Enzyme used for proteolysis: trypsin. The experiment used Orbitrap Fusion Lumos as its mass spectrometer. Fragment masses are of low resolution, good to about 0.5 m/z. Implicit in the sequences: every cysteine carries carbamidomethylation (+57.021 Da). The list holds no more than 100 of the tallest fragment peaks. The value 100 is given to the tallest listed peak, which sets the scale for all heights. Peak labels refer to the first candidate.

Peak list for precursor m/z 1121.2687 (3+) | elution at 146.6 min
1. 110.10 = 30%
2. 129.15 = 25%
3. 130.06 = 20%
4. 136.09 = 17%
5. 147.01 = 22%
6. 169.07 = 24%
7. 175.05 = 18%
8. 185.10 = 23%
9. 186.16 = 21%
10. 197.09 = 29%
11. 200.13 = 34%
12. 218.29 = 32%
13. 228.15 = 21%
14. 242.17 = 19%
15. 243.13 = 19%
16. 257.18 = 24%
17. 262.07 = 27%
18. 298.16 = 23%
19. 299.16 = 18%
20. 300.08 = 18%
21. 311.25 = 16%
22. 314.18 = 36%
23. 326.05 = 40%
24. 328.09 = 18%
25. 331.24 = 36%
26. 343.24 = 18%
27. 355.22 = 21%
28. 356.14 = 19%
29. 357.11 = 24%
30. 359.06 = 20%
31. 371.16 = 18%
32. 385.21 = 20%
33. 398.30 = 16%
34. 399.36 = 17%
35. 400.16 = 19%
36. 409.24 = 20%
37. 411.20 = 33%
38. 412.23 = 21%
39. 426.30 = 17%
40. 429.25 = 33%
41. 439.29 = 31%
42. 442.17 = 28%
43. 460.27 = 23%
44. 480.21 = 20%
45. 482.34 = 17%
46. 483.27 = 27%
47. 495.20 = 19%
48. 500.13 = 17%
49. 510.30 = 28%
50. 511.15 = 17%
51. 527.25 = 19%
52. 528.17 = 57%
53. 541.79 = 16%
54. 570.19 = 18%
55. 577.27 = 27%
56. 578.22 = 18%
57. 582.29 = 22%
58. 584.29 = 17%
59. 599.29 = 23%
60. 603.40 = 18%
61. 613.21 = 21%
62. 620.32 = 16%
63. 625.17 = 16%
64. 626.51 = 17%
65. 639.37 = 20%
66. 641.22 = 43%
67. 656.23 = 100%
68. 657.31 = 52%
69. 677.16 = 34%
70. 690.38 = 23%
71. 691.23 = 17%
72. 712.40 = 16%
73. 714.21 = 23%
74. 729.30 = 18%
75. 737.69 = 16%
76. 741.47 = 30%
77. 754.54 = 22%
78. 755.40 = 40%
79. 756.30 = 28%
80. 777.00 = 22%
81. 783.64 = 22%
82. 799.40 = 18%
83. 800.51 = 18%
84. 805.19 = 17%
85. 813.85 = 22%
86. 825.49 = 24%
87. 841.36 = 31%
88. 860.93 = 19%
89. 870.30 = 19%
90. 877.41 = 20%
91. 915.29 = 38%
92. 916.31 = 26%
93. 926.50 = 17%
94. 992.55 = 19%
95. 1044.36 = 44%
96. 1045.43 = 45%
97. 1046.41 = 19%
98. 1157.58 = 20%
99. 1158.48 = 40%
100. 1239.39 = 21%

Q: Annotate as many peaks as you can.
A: 147.01 (y1) | 218.29 (y2) | 331.24 (y3) | 460.27 (y4) | 656.23 (y6) | 755.40 (y7) | 915.29 (y8) | 1044.36 (y9) | 1157.58 (y10) | 429.25 (b5) | 528.17 (b6) | 641.22 (b7) | 754.54 (b8) | 777.00 (b16^2) | 200.13 (y2-H2O) | 442.17 (y4-H2O) | 841.36 (b18^2 or y15^2) | 657.31 (y6 isotope) | 916.31 (y8 isotope)

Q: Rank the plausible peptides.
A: GDAGQVLLDDALALEAAGAQLLVLECVPVELAK
Posterior probability: 99%
Other possibilities: none found

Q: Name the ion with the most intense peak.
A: At m/z 656.23 the ion is y6, which denotes the last 6 residues (PVELAK), charge 1+.

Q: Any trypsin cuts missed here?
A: It has none.

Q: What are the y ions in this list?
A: y1, y2, y3, y4, y6, y7, y8, y9 and y10.

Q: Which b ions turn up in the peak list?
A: b5, b6, b7, b8 and b16.